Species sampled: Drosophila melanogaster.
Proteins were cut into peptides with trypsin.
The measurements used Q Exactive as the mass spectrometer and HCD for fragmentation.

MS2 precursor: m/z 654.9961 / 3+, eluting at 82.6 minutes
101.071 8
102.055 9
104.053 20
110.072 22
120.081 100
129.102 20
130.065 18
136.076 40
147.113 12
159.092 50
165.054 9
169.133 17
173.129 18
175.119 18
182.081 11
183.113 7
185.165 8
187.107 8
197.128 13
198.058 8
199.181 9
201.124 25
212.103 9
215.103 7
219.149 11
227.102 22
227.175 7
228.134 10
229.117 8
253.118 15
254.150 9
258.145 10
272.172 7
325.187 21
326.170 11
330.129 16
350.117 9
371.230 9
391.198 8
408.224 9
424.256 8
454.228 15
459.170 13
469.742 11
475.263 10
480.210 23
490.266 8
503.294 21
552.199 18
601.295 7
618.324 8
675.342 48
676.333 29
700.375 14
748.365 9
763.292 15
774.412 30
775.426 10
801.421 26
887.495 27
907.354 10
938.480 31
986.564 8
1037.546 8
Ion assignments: 175.119 = y1, 503.294 = y5, 618.324 = y6, 675.342 = y7, 774.412 = y8, 887.495 = y9, 986.564 = y10, 350.117 = b3, 552.199 = b5, 763.292 = b7, 601.295 = y6-NH3, 228.134 = int(VGA), 258.145 = int(TVG), 325.187 = int(PNL), 104.053 = imm(M)
Ranked matches: {"M(ox)MAMAPNLTVLVGDTVGAR": "tentative, 45%", "MM(ox)AMAPNLTVLVGDTVGAR": "tentative, 40%", "MMAM(ox)APNLTVLVGDTVGAR": "speculative, 10%"}